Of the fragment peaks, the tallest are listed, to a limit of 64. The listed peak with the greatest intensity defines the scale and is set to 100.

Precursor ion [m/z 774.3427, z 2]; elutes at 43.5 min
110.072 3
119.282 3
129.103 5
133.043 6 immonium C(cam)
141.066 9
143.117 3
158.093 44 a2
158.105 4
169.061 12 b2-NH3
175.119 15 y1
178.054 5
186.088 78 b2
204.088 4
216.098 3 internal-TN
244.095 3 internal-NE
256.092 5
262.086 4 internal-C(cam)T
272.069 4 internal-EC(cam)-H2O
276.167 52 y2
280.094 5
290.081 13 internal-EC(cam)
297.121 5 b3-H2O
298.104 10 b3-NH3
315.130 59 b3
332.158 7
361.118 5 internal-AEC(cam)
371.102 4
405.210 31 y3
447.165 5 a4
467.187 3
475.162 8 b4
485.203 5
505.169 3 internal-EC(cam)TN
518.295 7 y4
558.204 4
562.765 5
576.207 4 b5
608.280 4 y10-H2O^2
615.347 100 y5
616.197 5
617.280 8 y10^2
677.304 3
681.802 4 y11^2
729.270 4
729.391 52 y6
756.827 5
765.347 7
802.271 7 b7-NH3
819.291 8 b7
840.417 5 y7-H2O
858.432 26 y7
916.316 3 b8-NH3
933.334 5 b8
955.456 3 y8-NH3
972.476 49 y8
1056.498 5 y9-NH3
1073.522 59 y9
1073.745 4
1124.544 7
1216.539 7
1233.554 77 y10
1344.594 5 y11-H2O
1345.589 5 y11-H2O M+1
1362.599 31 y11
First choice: NAEC(cam)TNENPLETR [0.99]
Mods: carbamidomethylation on C4
Molecular formula: C60H98N20O26S
Precursor error: +1.7 ppm
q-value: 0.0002
Neutral mass: 1546.671 Da
Residues whose order the peaks leave open: N1-A2

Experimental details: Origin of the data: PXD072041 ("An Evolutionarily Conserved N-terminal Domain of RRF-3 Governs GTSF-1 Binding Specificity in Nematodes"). The study's record names Caenorhabditis briggsae and Pristionchus pacificus. The sample: material: whole animals (gravid adults); genotype: wild type; treatment: IgG control (rabbit IgG); time: adult; extract: immunoprecipitation. Enzyme used for proteolysis: trypsin. The instrument in this experiment was Q Exactive Plus; ions were fragmented by HCD.